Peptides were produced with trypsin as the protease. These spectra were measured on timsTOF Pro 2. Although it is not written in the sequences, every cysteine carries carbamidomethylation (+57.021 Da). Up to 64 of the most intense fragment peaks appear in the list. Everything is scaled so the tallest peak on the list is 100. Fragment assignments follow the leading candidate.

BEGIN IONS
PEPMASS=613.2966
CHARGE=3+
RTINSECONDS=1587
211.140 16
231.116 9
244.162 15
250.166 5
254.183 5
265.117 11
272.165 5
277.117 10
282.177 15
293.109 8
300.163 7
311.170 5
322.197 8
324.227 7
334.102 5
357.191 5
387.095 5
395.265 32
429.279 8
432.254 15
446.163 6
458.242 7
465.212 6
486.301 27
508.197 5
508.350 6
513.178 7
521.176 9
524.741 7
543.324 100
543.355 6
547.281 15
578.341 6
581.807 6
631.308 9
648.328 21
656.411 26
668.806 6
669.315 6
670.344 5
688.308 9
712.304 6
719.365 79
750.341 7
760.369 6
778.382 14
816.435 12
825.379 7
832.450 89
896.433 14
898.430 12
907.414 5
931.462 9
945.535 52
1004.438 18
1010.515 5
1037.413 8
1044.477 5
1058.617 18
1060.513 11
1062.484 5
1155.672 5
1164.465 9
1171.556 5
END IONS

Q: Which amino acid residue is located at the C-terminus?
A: It is lysine (K).

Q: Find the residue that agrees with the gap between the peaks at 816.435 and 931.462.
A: Measured gap 115.027 versus residue mass 115.027: a match to aspartate (D).

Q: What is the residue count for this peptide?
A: 16 amino acid residues.

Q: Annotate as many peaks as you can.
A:
y(6)	543.324
y(5)	486.301
y(7)	656.411
b(8)-H2O	1004.438
y(2)	244.162
b(6)	778.382
y(8)	816.435
y(10)	1060.513
b(5)	631.308
b(9)-H2O	1164.465
y(9)	931.462
y(4)	429.279
y(13)++	750.341
internal GGGK	300.163
y(12)++	668.806
b(6)-H2O	760.369
y(6)++	272.165
b(7)	907.414

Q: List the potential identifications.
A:
- QPLYEFEDCLGGGKPK - confident
Probably mixed in: APILIATDVASR/2 at m/z 613.86, with b(3) 282.177, b(4) 395.265, y(4) 432.254, b(5) 508.350, y(5) 547.281, y(6) 648.328, y(7) 719.365, y(8) 832.450, y(9) 945.535, y(10) 1058.617, y(11) 1155.672